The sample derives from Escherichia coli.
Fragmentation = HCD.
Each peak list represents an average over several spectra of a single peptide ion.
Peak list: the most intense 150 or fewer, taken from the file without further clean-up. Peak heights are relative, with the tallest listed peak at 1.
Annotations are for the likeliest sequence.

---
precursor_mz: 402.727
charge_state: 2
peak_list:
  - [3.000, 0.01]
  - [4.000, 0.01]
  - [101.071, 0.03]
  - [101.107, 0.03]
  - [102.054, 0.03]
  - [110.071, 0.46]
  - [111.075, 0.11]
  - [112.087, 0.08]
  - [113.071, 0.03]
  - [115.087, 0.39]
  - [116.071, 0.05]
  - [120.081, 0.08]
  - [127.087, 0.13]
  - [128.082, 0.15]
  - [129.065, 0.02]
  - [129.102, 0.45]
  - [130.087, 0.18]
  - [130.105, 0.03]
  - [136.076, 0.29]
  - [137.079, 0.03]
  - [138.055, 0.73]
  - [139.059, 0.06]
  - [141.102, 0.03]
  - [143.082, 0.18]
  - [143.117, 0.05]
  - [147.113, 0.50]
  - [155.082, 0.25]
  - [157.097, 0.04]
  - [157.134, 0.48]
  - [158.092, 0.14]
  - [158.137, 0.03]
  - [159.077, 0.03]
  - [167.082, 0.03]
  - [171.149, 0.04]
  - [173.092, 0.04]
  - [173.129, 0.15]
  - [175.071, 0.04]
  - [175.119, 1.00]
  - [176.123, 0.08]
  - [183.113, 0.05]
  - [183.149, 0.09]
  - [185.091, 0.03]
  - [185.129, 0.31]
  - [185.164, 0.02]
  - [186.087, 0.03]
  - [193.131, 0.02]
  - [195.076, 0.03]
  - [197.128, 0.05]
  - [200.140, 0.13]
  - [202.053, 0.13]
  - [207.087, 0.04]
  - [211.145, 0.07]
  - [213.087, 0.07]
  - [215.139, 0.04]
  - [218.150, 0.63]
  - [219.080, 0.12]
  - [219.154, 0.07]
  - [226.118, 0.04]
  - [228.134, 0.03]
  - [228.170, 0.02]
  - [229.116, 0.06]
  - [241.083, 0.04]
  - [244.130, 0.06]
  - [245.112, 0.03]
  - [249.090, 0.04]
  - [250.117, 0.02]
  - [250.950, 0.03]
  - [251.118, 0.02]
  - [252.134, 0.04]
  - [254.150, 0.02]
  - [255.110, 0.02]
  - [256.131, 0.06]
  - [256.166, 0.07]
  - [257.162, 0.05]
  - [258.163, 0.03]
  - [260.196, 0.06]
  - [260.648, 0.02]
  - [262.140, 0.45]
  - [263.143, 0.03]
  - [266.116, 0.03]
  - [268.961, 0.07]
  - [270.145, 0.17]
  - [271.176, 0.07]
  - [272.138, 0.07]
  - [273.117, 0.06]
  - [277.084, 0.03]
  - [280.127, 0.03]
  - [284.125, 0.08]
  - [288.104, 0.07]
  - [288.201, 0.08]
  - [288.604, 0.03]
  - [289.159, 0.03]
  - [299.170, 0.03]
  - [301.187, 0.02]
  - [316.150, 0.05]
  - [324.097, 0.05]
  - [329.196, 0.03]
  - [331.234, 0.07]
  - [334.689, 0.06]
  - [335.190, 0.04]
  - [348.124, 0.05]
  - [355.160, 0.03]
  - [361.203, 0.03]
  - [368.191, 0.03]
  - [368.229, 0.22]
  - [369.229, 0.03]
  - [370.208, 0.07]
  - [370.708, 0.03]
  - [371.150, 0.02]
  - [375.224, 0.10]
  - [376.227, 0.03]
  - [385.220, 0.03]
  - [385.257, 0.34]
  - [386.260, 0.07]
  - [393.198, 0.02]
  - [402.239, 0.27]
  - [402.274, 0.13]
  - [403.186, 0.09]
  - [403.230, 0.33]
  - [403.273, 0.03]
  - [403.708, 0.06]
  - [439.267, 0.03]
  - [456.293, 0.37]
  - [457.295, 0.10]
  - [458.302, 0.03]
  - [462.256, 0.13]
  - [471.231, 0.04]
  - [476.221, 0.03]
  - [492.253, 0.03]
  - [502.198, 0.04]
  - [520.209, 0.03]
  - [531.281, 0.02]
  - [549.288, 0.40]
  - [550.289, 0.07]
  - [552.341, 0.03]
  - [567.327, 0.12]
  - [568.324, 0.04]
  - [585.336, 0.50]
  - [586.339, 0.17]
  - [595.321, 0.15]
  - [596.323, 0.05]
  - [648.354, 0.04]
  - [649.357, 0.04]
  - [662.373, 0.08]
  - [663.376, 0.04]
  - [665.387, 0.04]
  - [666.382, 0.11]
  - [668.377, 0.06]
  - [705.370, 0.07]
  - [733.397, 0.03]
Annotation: {"101.107": "imm. K", "115.087": "a2+", "129.102": "y1-H2O+", "130.087": "y1-NH3+", "130.105": "y1-H2O+ iso1", "143.082": "b2+", "147.113": "y1+", "228.170": "a3+", "244.130": "y2-H2O+", "245.112": "y2-NH3+", "256.166": "b3+", "262.140": "y2+", "263.143": "y2+ iso1", "375.224": "y3+", "376.227": "y3+ iso1", "462.256": "y4+", "531.281": "y5-H2O+", "549.288": "y5+", "550.289": "y5+ iso1", "662.373": "y6+", "663.376": "y6+ iso1"}
Match: AAISSIDK [99%]
PTMs: none; Molecular formula: C34H61N9O13; Protein: L-cystine transport system permease protein TcyL (tcyL, P0AFT2); Residues: 109-116; Protein's organism: Escherichia coli